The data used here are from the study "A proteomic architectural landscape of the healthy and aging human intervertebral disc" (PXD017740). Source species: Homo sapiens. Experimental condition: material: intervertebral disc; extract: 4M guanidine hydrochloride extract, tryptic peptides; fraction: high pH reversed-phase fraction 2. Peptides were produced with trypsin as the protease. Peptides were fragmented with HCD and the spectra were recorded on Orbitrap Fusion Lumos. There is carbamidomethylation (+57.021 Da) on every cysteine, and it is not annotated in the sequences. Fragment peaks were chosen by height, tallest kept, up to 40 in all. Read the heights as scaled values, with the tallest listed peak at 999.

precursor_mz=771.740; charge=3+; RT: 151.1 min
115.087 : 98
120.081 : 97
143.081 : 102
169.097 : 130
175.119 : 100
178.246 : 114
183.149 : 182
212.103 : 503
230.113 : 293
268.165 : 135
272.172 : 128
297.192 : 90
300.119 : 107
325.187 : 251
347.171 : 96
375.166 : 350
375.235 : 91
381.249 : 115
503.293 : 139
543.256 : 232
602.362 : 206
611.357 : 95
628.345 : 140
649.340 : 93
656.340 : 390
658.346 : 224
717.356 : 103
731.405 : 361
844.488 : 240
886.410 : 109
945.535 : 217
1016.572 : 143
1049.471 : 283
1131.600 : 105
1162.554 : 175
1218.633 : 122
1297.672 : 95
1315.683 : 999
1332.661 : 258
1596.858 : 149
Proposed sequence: [Carbamyl]-VSLPNYPAIPSDATLEVQSLR, 90%
Elemental formula: C102H165N27O34
Backbone bonds with an ion: 14 of 20
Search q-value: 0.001
Observed mass: 2312.198 Da
Order taken from the database: L3-Y6, P7-I9, S19-L20
Annotated peaks:
- y12, 1315.683
- b2-H2O, 212.103
- internal-PNYPAI, 656.340
- y6, 731.405
- internal-PNY, 375.166
- b2, 230.113
- b3-H2O, 325.187
- y7, 844.488
- internal-PNYPA, 543.256
- y12++, 658.346
- y8, 945.535
- y5, 602.362
- y15, 1596.858
- y9, 1016.572
- y4, 503.293
- internal-PA, 169.097
- y11, 1218.633
- internal-PSD, 300.119
- y10, 1131.600
- b6, 717.356
- b1, 143.081
- y1, 175.119
- a1, 115.087
- y12-H2O, 1297.672
- y12-H2O++, 649.340
- y3, 375.235